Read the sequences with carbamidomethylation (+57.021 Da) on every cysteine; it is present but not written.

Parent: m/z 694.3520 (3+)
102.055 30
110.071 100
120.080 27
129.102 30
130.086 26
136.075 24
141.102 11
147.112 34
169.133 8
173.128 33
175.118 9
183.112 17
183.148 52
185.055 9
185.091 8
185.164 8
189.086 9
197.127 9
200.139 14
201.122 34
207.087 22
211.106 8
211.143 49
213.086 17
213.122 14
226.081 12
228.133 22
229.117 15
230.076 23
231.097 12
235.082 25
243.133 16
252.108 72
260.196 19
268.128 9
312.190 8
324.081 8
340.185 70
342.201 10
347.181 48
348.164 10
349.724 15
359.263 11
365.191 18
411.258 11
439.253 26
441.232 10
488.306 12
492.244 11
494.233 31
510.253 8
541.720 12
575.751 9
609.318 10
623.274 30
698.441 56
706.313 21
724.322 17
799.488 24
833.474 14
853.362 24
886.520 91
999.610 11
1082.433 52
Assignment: HNLEETENDISTPLEVLK
Confidence in the match: secure
Monoisotopic mass: 2080.0324 Da; Matched intensity: 83%; Cleavages seen: 14 of 17; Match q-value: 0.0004; Taxon: Brugia malayi; Precursor neutral mass: 2080.034 Da; Order not shown by the fragments: H1-N2, N8-D9, P13-L14
Ions assigned:
imm. E: 102.055
imm. H: 110.071
y1-H2O: 129.102
y1-NH3: 130.086
y1: 147.112
internal IS-CO: 173.128
internal IS-H2O: 183.112
internal PL-CO: 183.148
internal ST: 189.086
internal NL-CO: 200.139
internal IS: 201.122
internal PL: 211.143
internal ET-H2O: 213.086
internal NL: 228.133
internal DI: 229.117
internal ND: 230.076
internal ET: 231.097
b2-NH3: 235.082
internal LE: 243.133
b2: 252.108
y2: 260.196
internal TPL: 312.190
internal PLE: 340.185
internal LEV: 342.201
b3-H2O: 347.181
b3-NH3: 348.164
y6²⁺: 349.724
y3: 359.263
b3: 365.191
internal PLEV: 439.253
internal TPLE: 441.232
y4: 488.306
b4: 494.233
b9²⁺: 541.720
b5: 623.274
y6: 698.441
b6-H2O: 706.313
b6: 724.322
y7: 799.488
b7: 853.362
y8: 886.520
y9: 999.610
b9: 1082.433

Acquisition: The specimen is from Brugia malayi. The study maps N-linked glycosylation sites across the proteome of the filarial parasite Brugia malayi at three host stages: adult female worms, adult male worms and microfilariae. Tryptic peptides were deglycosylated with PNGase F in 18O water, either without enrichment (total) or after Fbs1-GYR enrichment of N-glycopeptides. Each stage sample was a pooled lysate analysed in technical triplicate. Sample conditions: material: microfilariae; time: microfilariae; treatment: PNGase F deglycosylation in 18O water; extract: total tryptic peptides (no enrichment). Protease for the digest: trypsin. Which instrument and fragmentation? Q Exactive and HCD.